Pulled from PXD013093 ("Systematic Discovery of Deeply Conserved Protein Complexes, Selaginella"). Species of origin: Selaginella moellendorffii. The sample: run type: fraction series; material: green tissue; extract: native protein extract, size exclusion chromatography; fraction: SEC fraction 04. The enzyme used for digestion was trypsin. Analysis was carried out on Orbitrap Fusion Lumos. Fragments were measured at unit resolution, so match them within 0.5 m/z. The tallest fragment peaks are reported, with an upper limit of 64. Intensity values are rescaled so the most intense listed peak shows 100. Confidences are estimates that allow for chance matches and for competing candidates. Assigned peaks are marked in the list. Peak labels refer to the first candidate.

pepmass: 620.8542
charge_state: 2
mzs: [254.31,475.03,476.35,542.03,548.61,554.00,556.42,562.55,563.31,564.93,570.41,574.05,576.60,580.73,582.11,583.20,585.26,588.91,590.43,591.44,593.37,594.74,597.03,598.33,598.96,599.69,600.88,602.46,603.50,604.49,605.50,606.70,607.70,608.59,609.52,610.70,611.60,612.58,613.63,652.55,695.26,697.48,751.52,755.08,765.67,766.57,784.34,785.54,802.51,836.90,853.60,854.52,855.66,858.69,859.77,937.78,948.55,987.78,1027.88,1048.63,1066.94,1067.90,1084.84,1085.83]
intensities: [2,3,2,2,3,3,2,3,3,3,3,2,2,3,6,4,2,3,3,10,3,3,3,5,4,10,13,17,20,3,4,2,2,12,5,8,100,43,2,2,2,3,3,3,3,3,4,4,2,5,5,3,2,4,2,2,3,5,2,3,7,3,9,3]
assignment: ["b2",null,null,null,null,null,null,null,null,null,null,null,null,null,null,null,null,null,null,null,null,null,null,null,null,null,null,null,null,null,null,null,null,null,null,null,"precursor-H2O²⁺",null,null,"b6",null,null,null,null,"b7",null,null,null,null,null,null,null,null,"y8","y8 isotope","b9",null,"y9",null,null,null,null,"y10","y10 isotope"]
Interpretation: RPEVVAIATER (0.99)
Modifications: none
Error: +0.3 ppm
Share of listed intensity explained: 32%
Bond coverage: 6 of 10
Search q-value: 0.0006
Measured neutral mass: 1239.694 Da
Order not shown by the fragments: V4-A6, A8-T9, E10-R11